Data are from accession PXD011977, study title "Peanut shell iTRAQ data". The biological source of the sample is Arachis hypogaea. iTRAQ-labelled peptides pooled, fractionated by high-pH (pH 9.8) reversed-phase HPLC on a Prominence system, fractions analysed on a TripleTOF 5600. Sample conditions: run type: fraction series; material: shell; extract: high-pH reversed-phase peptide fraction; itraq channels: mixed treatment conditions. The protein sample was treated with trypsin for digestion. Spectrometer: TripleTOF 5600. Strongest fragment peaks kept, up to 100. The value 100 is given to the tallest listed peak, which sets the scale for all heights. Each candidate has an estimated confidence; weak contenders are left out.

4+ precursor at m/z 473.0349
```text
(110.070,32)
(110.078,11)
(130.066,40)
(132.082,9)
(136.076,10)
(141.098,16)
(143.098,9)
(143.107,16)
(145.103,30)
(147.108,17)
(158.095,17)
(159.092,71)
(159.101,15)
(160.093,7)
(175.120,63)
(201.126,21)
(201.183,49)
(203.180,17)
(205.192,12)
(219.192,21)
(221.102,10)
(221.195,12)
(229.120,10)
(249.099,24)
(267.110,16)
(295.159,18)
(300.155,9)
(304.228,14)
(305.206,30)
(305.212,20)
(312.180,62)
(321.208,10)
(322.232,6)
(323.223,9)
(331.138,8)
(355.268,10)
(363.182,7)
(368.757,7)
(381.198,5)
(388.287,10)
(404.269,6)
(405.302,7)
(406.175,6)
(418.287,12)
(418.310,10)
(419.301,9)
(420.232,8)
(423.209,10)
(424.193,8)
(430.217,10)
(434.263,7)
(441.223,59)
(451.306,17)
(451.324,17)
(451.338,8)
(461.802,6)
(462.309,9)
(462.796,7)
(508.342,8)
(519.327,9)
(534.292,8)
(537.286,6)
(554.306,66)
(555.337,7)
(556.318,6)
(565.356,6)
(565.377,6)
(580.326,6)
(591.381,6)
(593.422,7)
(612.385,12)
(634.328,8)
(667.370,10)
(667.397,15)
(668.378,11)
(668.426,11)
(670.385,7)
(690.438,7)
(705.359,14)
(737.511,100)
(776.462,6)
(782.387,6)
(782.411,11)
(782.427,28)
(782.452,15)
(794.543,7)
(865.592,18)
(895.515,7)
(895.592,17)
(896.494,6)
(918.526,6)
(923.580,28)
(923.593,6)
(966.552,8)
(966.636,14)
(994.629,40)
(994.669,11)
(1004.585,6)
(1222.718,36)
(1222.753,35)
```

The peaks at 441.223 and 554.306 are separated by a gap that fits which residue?
A residue mass of 113.084, that of leucine or isoleucine (L/I), matches the observed gap of 113.083.

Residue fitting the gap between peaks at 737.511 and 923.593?
Spacing 186.082 -> tryptophan (W), residue mass 186.079.

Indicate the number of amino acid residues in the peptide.
The peptide has 10 residues.

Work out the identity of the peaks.
175.12 y1; 312.18 y2; 441.22 y3; 554.31 y4; 667.40 y5; 782.41 y6; 895.52 y7; 966.55 y8; 737.51 b1; 923.59 b2; 462.31 b2²⁺; 994.63 b3; 1222.75 b5; 668.43 b6²⁺; 158.10 y1-NH3; 423.21 y3-H2O; 424.19 y3-NH3; 537.29 y4-NH3; 895.59 a2; 966.64 a3; 201.13 int(LD-CO); 229.12 int(LD); 249.10 int(EH-H2O); 267.11 int(EH); 300.16 int(ALD); 110.07 H immonium; 159.09 W immonium; 305.21 intact tag; 160.09 W immonium 13C

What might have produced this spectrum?
- (+304.21)-K(+304.21)WALDILEHR: confident